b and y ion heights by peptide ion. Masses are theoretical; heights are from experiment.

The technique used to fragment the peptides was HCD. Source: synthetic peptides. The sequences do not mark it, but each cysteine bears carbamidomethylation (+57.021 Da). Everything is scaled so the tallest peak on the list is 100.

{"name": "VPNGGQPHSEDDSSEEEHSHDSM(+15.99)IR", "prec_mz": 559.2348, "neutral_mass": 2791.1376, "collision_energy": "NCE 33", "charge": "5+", "peaks": [[628.770, 100, "y_10^2+"], [693.291, 95, "y_11^2+"], [736.807, 77, "y_12^2+"], [553.273, 68, "b_6"], [499.727, 55, "y_8^2+"], [564.249, 52, "y_9^2+"], [522.270, 43, "y_4"], [861.388, 39, "y_7"], [774.356, 37, "y_6"], [637.297, 36, "y_5"], [747.298, 33, "y_19^3+"], [617.260, 32, "b_12^2+"], [780.323, 30, "y_13^2+"], [175.119, 26, "y_1"], [1003.387, 21, "y_17^2+"], [491.541, 20, "y_12^3+"], [714.947, 19, "y_18^3+"], [197.128, 18, "b_2"], [311.171, 11, "b_3"]]}

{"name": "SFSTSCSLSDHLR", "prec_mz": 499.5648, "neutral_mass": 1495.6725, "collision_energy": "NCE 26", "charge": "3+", "peaks": [[631.793, 100, "y_11^2+"], [537.753, 27, "y_9^2+"], [235.108, 20, "b_2"], [588.277, 20, "y_10^2+"], [627.321, 15, "y_5"], [827.437, 12, "y_7"], [494.237, 7, "y_8^2+"], [740.405, 7, "y_6"], [987.468, 6, "y_8"], [1074.500, 5, "y_9"], [425.262, 5, "y_3"], [540.289, 4, "y_4"], [175.119, 4, "y_1"], [288.203, 3, "y_2"], [414.222, 2, "y_7^2+"], [322.140, 2, "b_3"], [705.328, 2, "y_12^2+"]]}

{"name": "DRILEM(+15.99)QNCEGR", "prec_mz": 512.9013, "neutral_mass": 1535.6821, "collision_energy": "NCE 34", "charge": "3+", "peaks": [[627.346, 100, "b_5"], [521.214, 79, "y_4"], [498.303, 79, "b_4"], [635.257, 58, "y_5"], [232.140, 49, "y_2"], [385.219, 33, "b_3"], [361.183, 32, "y_3"], [272.135, 25, "b_2"], [763.315, 22, "y_6"], [774.381, 19, "b_6"], [175.119, 17, "y_1"], [387.694, 10, "b_6^2+"], [261.110, 6, "y_4^2+"], [314.177, 5, "b_5^2+"], [902.440, 5, "b_7"], [455.679, 2, "y_7^2+"], [508.745, 1, "b_8^2+"], [318.132, 1, "y_5^2+"], [451.724, 1, "b_7^2+"], [382.161, 1, "y_6^2+"]]}

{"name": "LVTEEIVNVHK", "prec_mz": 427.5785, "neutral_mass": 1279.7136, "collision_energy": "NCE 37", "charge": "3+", "peaks": [[284.172, 100, "y_2"], [147.113, 71, "y_1"], [596.352, 58, "y_5"], [497.283, 42, "y_4"], [838.478, 40, "y_7"], [383.240, 35, "y_3"], [213.160, 27, "b_2"], [709.436, 18, "y_6"]]}

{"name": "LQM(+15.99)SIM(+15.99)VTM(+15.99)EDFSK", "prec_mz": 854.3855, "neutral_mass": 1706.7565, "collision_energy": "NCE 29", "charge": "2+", "peaks": [[242.150, 100, "b_2"], [1119.470, 74, "y_9"], [873.366, 62, "y_7"], [972.434, 43, "y_8"], [234.145, 41, "y_2"], [733.814, 38, "y_12^2+"], [381.213, 34, "y_3"], [389.185, 32, "b_3"], [1319.586, 26, "y_11"], [772.318, 24, "y_6"], [147.113, 23, "y_1"], [476.217, 22, "b_4"], [496.240, 20, "y_4"], [625.283, 15, "y_5"], [1232.554, 13, "y_10"], [560.238, 9, "y_9^2+"], [589.301, 9, "b_5"], [616.781, 7, "y_10^2+"], [797.844, 6, "y_13^2+"], [835.405, 5, "b_7"], [736.337, 5, "b_6"], [1327.558, 4, "b_11"]]}

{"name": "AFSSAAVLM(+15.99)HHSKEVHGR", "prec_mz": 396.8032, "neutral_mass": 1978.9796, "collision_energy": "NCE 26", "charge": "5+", "peaks": [[449.563, 100, "y_11^3+"], [673.841, 73, "y_11^2+"], [482.586, 70, "y_12^3+"], [506.265, 58, "y_13^3+"], [543.781, 53, "y_9^2+"], [617.299, 42, "y_10^2+"], [529.944, 38, "y_14^3+"], [475.252, 34, "y_8^2+"], [369.199, 26, "y_3"], [597.310, 26, "y_5"], [411.868, 24, "y_10^3+"], [723.375, 24, "y_12^2+"], [219.113, 23, "b_2"], [406.722, 19, "y_7^2+"], [558.955, 18, "y_15^3+"], [758.894, 18, "y_13^2+"], [812.437, 17, "y_7"], [234.638, 17, "y_4^2+"], [468.268, 16, "y_4"], [362.857, 16, "y_9^3+"], [949.496, 13, "y_8"], [232.140, 13, "y_2"], [464.214, 11, "b_5"], [535.251, 10, "b_6"], [175.119, 9, "y_1"], [725.405, 9, "y_6"], [185.103, 9, "y_3^2+"], [794.412, 6, "y_14^2+"], [587.965, 6, "y_16^3+"], [306.145, 4, "b_3"], [419.201, 3, "b_12^3+"]]}

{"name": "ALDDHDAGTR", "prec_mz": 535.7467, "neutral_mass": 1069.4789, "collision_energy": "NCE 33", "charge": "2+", "peaks": [[886.365, 100, "y_8"], [443.686, 92, "y_8^2+"], [500.228, 66, "y_9^2+"], [328.659, 62, "y_6^2+"], [386.173, 48, "y_7^2+"], [175.119, 45, "y_1"], [519.252, 41, "y_5"], [771.338, 37, "y_7"], [404.225, 32, "y_4"], [185.128, 30, "b_2"]]}

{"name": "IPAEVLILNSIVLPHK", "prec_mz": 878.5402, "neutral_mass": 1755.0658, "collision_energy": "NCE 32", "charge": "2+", "peaks": [[381.224, 100, "y_3"], [510.292, 71, "b_5"], [623.376, 51, "b_6"], [1020.620, 45, "y_9"], [1133.704, 35, "y_10"], [1246.788, 34, "y_11"], [411.224, 34, "b_4"], [736.460, 31, "b_7"], [907.536, 28, "y_8"], [494.309, 27, "y_4"], [211.144, 21, "b_2"], [284.172, 18, "y_2"], [1345.857, 14, "y_12"], [793.493, 12, "y_7"], [1545.936, 11, "y_14"], [282.181, 10, "b_3"], [593.377, 9, "y_5"], [849.544, 8, "b_8"], [821.998, 7, "y_15^2+"], [147.113, 6, "y_1"], [963.587, 5, "b_9"], [706.461, 5, "y_6"], [1050.619, 4, "b_10"], [1262.772, 4, "b_12"]]}

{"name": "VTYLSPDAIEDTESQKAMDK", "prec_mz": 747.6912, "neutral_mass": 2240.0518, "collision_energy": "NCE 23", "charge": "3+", "peaks": [[882.901, 100, "y_16^2+"], [1020.975, 73, "y_18^2+"], [839.385, 69, "y_15^2+"], [939.443, 48, "y_17^2+"], [201.123, 35, "b_2"], [364.187, 13, "b_3"], [1071.499, 13, "y_19^2+"], [477.271, 9, "b_4"], [564.303, 5, "b_5"], [733.346, 5, "y_13^2+"], [720.371, 2, "y_6"], [147.113, 2, "y_1"], [1281.563, 2, "y_11"]]}

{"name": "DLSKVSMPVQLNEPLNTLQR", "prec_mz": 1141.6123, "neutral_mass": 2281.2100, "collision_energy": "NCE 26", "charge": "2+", "peaks": [[1521.838, 100, "y_13"], [761.386, 96, "b_7"], [841.489, 64, "y_7"], [543.314, 61, "b_5"], [630.346, 40, "b_6"], [1197.659, 24, "y_10"], [175.119, 23, "y_1"], [1084.099, 22, "y_19^2+"], [631.352, 12, "y_5"], [1198.650, 10, "b_11"], [444.245, 10, "b_4"], [957.507, 10, "b_9"], [1027.557, 9, "y_18^2+"], [984.041, 9, "y_17^2+"], [970.532, 9, "y_8"], [517.309, 8, "y_4"], [1325.717, 7, "y_11"], [416.262, 7, "y_3"]]}

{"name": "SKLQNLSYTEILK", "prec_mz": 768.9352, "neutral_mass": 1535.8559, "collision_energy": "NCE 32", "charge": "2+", "peaks": [[216.134, 100, "b_2"], [853.467, 68, "y_7"], [260.197, 67, "y_2"], [1080.594, 55, "y_9"], [329.218, 54, "b_3"], [147.113, 49, "y_1"], [1321.736, 44, "y_11"], [1208.652, 41, "y_10"], [966.551, 31, "y_8"], [1164.589, 28, "b_10"], [373.281, 25, "y_3"], [603.371, 24, "y_5"], [766.435, 22, "y_6"], [457.277, 20, "b_4"], [502.324, 15, "y_4"], [1277.674, 14, "b_11"], [684.404, 14, "b_6"], [725.419, 13, "y_12^2+"], [934.499, 8, "b_8"], [771.436, 6, "b_7"], [582.798, 6, "b_10^2+"], [1035.547, 5, "b_9"], [518.277, 4, "b_9^2+"], [1390.758, 4, "b_12"], [661.372, 2, "y_11^2+"], [604.830, 1, "y_10^2+"], [695.882, 1, "b_12^2+"]]}

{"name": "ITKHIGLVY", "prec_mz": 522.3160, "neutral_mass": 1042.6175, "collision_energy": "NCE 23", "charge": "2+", "peaks": [[431.779, 100, "b_8^2+"], [182.081, 23, "y_1"], [763.482, 22, "b_7"], [862.551, 20, "b_8"], [281.150, 18, "y_2"], [829.493, 14, "y_7"], [465.774, 12, "y_8^2+"], [593.377, 9, "b_5"], [382.245, 9, "b_7^2+"], [215.139, 9, "b_2"], [930.541, 9, "y_8"], [415.250, 4, "y_7^2+"], [650.398, 4, "b_6"], [701.398, 3, "y_6"], [451.255, 3, "y_4"], [480.293, 3, "b_4"], [564.339, 2, "y_5"], [394.234, 1, "y_3"], [343.234, 1, "b_3"]]}

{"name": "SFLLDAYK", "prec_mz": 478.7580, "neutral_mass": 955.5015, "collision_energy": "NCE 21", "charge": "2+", "peaks": [[722.408, 100, "y_6"], [235.108, 54, "b_2"], [609.324, 37, "y_5"], [348.192, 14, "b_3"], [496.240, 12, "y_4"], [435.242, 6, "y_7^2+"], [361.708, 6, "y_6^2+"], [381.213, 3, "y_3"], [147.113, 2, "y_1"], [310.176, 2, "y_2"], [869.477, 2, "y_7"], [461.276, 2, "b_4"], [576.303, 1, "b_5"], [647.340, 1, "b_6"], [810.403, 1, "b_7"]]}